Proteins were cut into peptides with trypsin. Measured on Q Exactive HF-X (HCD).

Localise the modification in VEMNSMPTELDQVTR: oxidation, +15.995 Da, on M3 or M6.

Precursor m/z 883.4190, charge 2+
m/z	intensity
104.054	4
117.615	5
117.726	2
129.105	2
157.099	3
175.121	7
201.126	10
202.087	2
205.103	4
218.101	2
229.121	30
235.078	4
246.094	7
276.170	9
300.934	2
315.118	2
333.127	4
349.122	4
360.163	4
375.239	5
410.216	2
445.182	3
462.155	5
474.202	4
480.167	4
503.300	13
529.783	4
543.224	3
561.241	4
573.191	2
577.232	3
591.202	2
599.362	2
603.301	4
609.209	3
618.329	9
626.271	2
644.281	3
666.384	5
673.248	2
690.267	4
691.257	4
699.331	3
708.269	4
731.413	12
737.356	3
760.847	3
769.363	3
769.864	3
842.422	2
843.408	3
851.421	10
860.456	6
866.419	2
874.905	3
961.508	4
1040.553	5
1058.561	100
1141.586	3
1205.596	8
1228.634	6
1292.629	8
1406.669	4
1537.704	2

The fragment evidence, b5 at 561.241, y10 at 1205.596 and y11 at 1292.629, agrees with M6 but not with M3. The residue carrying it is M6: VEMNSM[Oxidation]PTELDQVTR.

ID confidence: 99%
Peak labels:
* 104.054 = M immonium
* 175.121 = y1
* 201.126 = a2
* 202.087 = NS internal
* 229.121 = b2
* 235.078 = SM[Oxidation] internal
* 246.094 = MN internal
* 276.170 = y2
* 315.118 = MNS-H2O internal
* 333.127 = MNS internal
* 349.122 = NSM[Oxidation] internal
* 360.163 = b3
* 375.239 = y3
* 474.202 = b4
* 480.167 = MNSM[Oxidation] internal
* 503.300 = y4
* 529.783 = y9 2+
* 543.224 = b5-H2O
* 561.241 = b5
* 603.301 = y10 2+
* 618.329 = y5
* 644.281 = b6-CH4SO
* 690.267 = b6-H2O
* 691.257 = b6-NH3
* 731.413 = y6
* 760.847 = y13-NH3 2+
* 769.363 = y13 2+
* 769.864 = y13 2+ iso1
* 851.421 = p-CH4SO 2+
* 860.456 = y7
* 874.905 = p-NH3 2+
* 961.508 = y8
* 1040.553 = y9-H2O
* 1058.561 = y9
* 1205.596 = y10
* 1228.634 = y11-CH4SO
* 1292.629 = y11
* 1406.669 = y12
* 1537.704 = y13